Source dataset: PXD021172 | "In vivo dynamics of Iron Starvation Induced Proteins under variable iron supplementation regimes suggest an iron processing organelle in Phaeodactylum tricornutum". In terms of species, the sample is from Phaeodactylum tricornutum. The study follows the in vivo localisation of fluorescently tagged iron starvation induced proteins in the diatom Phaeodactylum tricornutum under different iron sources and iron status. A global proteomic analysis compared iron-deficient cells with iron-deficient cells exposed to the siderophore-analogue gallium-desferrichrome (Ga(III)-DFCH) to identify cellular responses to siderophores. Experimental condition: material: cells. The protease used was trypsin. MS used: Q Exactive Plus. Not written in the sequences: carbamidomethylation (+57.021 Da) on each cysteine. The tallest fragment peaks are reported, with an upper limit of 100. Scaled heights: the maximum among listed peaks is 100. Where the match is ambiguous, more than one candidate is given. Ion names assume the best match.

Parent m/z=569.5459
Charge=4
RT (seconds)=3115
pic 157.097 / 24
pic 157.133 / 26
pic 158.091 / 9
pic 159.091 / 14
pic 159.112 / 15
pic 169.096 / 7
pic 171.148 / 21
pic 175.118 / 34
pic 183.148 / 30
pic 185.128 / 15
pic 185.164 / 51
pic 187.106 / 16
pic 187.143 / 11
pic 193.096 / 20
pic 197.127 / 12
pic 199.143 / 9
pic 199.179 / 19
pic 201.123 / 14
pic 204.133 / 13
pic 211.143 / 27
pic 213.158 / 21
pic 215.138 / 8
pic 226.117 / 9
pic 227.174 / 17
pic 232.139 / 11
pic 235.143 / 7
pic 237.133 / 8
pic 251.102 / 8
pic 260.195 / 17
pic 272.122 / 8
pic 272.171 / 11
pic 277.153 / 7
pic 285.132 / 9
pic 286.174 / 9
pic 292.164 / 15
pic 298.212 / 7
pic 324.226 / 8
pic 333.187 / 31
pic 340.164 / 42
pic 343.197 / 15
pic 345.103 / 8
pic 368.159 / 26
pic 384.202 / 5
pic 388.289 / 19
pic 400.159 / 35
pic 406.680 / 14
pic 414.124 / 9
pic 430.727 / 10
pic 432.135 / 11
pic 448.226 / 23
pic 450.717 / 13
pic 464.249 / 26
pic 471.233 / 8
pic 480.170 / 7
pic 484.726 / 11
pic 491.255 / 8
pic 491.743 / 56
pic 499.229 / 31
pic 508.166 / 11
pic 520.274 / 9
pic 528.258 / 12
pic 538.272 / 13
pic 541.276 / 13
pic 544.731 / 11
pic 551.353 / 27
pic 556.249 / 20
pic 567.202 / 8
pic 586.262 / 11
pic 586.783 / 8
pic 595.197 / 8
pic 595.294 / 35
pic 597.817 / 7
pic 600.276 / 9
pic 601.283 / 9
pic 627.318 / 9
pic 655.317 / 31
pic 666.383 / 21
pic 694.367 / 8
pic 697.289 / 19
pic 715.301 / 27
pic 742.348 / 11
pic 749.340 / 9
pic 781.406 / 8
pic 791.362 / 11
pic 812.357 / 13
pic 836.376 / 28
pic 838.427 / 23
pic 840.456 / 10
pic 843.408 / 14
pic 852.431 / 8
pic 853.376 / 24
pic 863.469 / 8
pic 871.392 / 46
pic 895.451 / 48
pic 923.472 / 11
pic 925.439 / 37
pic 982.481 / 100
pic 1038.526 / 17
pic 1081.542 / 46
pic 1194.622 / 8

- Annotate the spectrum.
  260.195 = y2, 388.289 = y3, 551.353 = y4, 666.383 = y5, 781.406 = y6, 838.427 = y7, 895.451 = y8, 448.226 = y8++, 982.481 = y9, 491.743 = y9++, 157.097 = b2, 272.122 = b3, 556.249 = b5, 655.317 = b6, 742.348 = b7, 871.392 = b8, 484.726 = b9++, 1194.622 = b11, 694.367 = y13-NH3++, 853.376 = b8-H2O, 528.258 = a5, 627.318 = a6, 324.226 = internal PLL, 345.103 = internal GGDD, 384.202 = internal FHV, 400.159 = internal DFH, 471.233 = internal FHVS, 499.229 = internal VDFH, 520.274 = internal DYKI

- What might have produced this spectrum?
  GVDFHVSEPLLVSGGDDYKIK, 0.99

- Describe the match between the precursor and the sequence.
  The m/z calculates to 569.5456, so the error is +0.6 ppm.

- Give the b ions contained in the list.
  b2, b3, b5, b6, b7, b8, b9 and b11.

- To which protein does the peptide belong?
  Coatomer subunit alpha (PHATRDRAFT_21929, B7G4Z7), residues 56 to 76.

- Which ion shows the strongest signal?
  At m/z 982.481 the ion is y9, which denotes the last 9 residues (SGGDDYKIK), charge 1+.